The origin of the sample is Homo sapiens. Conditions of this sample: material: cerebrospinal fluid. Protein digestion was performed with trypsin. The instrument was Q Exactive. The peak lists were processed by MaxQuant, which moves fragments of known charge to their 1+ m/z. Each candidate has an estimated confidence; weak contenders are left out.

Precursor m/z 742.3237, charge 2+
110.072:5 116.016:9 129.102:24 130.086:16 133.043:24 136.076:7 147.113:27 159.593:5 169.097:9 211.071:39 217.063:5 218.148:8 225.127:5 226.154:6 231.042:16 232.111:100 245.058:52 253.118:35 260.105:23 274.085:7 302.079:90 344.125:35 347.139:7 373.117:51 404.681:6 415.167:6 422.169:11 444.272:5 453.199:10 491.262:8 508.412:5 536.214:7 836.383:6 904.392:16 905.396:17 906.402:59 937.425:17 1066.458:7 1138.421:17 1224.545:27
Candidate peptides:
* C[+57.0215]VSAETTEDC[+57.0215]IAK (99%)
Modifications: carbamidomethylation on C1 and carbamidomethylation on C10; Matched intensity: 35%; Cleavages seen: 8 of 12; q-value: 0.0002; Measured neutral mass: 1482.633 Da; Order not fixed by the main ion series: C1-V2, T7-D9, C10-I11
Marked peaks:
110.072 5 n/a
116.016 9 n/a
129.102 24 y1-H2O
130.086 16 y1-NH3
133.043 24 a1
136.076 7 n/a
147.113 27 y1
159.593 5 n/a
169.097 9 n/a
211.071 39 n/a
217.063 5 n/a
218.148 8 y2
225.127 5 n/a
226.154 6 n/a
231.042 16 n/a
232.111 100 a2
245.058 52 n/a
253.118 35 n/a
260.105 23 b2
274.085 7 n/a
302.079 90 n/a
344.125 35 n/a
347.139 7 b3
373.117 51 n/a
404.681 6 n/a
415.167 6 n/a
422.169 11 n/a
444.272 5 n/a
453.199 10 n/a
491.262 8 y4
508.412 5 n/a
536.214 7 n/a
836.383 6 y7
904.392 16 n/a
905.396 17 n/a
906.402 59 n/a
937.425 17 y8
1066.458 7 y9
1138.421 17 n/a
1224.545 27 y11